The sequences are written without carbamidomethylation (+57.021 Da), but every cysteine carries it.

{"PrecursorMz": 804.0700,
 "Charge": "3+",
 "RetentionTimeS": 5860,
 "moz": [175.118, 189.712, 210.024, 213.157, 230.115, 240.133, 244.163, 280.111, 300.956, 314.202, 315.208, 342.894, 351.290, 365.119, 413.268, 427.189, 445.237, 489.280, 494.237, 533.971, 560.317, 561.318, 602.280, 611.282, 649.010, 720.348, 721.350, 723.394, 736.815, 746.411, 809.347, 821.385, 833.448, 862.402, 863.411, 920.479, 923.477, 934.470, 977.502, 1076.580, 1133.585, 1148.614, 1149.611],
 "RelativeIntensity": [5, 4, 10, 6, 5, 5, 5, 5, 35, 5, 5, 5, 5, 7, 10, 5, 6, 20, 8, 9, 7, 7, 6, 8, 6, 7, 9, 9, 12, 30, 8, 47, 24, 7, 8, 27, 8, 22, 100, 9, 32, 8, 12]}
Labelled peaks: 175.118 = y1 +R; 489.280 = y5; 746.411 = y8 +GTV; 833.448 = y9 +S; 920.479 = y10 +S; 977.502 = y11 +G; 1076.580 = y12 +V; 1133.585 = y13 +G; 230.115 = b2 +QT
Likeliest peptide: QTEGKVDIVCFGVGSSGTVTGVGR
Confidence: fairly high, 90%
Alternative assignments: -
Modified residues: only the fixed ones
Mass error: -3.2 ppm
Backbone bonds with an ion: 9 of 23
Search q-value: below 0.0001
Source protein: Cysteine synthase 3 (cysl-3, O01592)
Residues: 169-192
Observed mass: 2409.188 Da

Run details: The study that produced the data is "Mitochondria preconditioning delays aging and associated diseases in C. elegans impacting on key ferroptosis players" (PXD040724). The sample under study is from Caenorhabditis elegans. Conditions of this sample: material: whole worms; extract: tryptic digest of worm lysate. Digestion: trypsin. Mass spectrometer: Q Exactive.